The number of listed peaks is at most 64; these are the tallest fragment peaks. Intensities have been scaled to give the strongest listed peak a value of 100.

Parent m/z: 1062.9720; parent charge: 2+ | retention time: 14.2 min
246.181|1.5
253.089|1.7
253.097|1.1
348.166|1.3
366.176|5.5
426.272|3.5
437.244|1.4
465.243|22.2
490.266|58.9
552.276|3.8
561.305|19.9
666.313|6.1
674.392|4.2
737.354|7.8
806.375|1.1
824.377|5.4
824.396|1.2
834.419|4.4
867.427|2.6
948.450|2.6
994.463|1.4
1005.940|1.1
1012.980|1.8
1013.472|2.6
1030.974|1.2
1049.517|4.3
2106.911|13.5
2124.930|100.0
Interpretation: HDIVSNASC(+47.98)TTNC(+57.02)LAPM(+15.99)VK, moderate
What each peak is: 2124.93 = p | 490.27 = y4 | 465.24 = b4 | 561.31 = y5 | 737.35 = b7 | 666.31 = b6 | 366.18 = b3 | 834.42 = y7 | 1049.52 = y9 | 674.39 = y6 | 552.28 = b5 | 426.27 = y4-CH4SO | 948.45 = y8 | 253.09 = b2 | 246.18 = y2 | 348.17 = b3-H2O | 1030.97 = p-CH4SO++ | 824.40 = b8 | 806.38 = b8-H2O

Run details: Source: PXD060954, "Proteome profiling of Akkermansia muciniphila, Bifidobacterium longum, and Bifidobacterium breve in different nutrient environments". Sample origin: Akkermansia muciniphila ATCC BAA-835. For digestion, trypsin was used. The measurements were made on timsTOF Pro.